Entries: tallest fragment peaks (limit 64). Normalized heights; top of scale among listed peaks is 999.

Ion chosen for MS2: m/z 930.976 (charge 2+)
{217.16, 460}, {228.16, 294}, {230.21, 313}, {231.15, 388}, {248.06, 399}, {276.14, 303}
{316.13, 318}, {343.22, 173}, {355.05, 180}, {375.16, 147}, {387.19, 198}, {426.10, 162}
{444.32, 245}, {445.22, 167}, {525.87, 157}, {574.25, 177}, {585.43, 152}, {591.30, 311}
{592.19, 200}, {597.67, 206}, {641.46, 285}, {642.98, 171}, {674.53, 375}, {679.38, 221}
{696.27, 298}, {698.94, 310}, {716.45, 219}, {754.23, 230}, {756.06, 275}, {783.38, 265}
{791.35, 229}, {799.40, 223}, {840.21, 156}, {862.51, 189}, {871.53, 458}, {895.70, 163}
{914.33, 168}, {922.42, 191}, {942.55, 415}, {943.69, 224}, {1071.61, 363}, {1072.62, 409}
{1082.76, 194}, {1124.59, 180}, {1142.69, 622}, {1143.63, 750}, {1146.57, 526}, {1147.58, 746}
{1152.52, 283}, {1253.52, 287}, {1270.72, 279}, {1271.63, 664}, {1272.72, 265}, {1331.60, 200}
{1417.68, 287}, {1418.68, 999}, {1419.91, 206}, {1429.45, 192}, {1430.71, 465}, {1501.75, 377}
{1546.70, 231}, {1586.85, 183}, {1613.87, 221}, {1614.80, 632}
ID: TDVQFQAEARPSVALQT
Probability correct: 0.99
Calculated mass: 1859.9377 Da | Explained intensity: 32% | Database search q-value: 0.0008 | Specificity: one end was not made by the enzyme | Order not fixed by the main ion series: T1-D2, P11-L15, Q16-T17
Fragment matches:
{217.16, 460} (b2+), {228.16, 294} (unknown), {230.21, 313} (unknown), {231.15, 388} (y2-NH3+), {248.06, 399} (y2+), {276.14, 303} (unknown)
{316.13, 318} (b3+), {343.22, 173} (y3-H2O+), {355.05, 180} (unknown), {375.16, 147} (unknown), {387.19, 198} (unknown), {426.10, 162} (b4-H2O+)
{444.32, 245} (b4+), {445.22, 167} (unknown), {525.87, 157} (unknown), {574.25, 177} (b5-NH3+), {585.43, 152} (unknown), {591.30, 311} (b5+)
{592.19, 200} (unknown), {597.67, 206} (unknown), {641.46, 285} (unknown), {642.98, 171} (unknown), {674.53, 375} (unknown), {679.38, 221} (unknown)
{696.27, 298} (unknown), {698.94, 310} (unknown), {716.45, 219} (unknown), {754.23, 230} (unknown), {756.06, 275} (unknown), {783.38, 265} (unknown)
{791.35, 229} (unknown), {799.40, 223} (unknown), {840.21, 156} (unknown), {862.51, 189} (unknown), {871.53, 458} (y8+), {895.70, 163} (unknown)
{914.33, 168} (unknown), {922.42, 191} (unknown), {942.55, 415} (y9+), {943.69, 224} (y9+ 13C), {1071.61, 363} (y10+), {1072.62, 409} (unknown)
{1082.76, 194} (unknown), {1124.59, 180} (y11-H2O+), {1142.69, 622} (y11+), {1143.63, 750} (unknown), {1146.57, 526} (b10+), {1147.58, 746} (unknown)
{1152.52, 283} (unknown), {1253.52, 287} (unknown), {1270.72, 279} (y12+), {1271.63, 664} (unknown), {1272.72, 265} (unknown), {1331.60, 200} (unknown)
{1417.68, 287} (y13+), {1418.68, 999} (unknown), {1419.91, 206} (unknown), {1429.45, 192} (unknown), {1430.71, 465} (unknown), {1501.75, 377} (unknown)
{1546.70, 231} (unknown), {1586.85, 183} (unknown), {1613.87, 221} (b15+), {1614.80, 632} (unknown)

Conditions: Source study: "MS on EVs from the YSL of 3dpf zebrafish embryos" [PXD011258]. The specimen is from Danio rerio. Sample details: material: extracellular vesicles. Enzyme: trypsin. Which instrument and fragmentation? LTQ Orbitrap and HCD. Fragment tolerance: 0.5 m/z.